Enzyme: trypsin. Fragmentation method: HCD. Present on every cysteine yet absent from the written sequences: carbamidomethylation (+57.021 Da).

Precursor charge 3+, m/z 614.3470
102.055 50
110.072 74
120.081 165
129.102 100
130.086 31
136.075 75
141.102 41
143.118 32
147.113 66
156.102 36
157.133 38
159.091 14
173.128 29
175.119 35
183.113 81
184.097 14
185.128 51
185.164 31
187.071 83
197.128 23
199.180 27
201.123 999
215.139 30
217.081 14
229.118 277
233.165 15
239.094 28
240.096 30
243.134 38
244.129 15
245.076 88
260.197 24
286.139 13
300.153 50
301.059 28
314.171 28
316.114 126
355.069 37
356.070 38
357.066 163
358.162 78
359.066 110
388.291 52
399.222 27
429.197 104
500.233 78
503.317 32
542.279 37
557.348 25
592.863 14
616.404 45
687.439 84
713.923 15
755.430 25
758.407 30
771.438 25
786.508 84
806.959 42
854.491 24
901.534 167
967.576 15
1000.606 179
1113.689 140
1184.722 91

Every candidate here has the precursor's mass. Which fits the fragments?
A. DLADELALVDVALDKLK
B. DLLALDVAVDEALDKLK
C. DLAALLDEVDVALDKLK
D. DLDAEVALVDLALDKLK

A, i.e. DLADELALVDVALDKLK. b and y ions matched to peaks: 18 for A, 8 for B, 13 for C and 9 for D.

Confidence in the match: confident, 99%
Fragment assignments: 102.055 immonium E, 129.102 y1-H2O, 130.086 y1-NH3, 147.113 y1, 157.133 LA-CO internal, 185.128 LA internal, 187.071 AD internal, 201.123 a2, 215.139 EL-CO internal, 217.081 DE-CO internal, 229.118 b2, 243.134 EL internal, 244.129 DK internal, 245.076 DE internal, 260.197 y2, 286.139 DVA internal, 300.153 b3, 314.171 ELA internal, 316.114 ADE internal, 358.162 DEL internal, 388.291 y3, 399.222 ALVD internal, 429.197 LADE internal, 503.317 y4, 557.348 y10²⁺, 592.863 y11²⁺, 616.404 y5, 687.439 y6, 713.923 y13²⁺, 771.438 y14²⁺, 786.508 y7, 806.959 y15²⁺, 854.491 y16-H2O²⁺, 901.534 y8, 1000.606 y9, 1113.689 y10, 1184.722 y11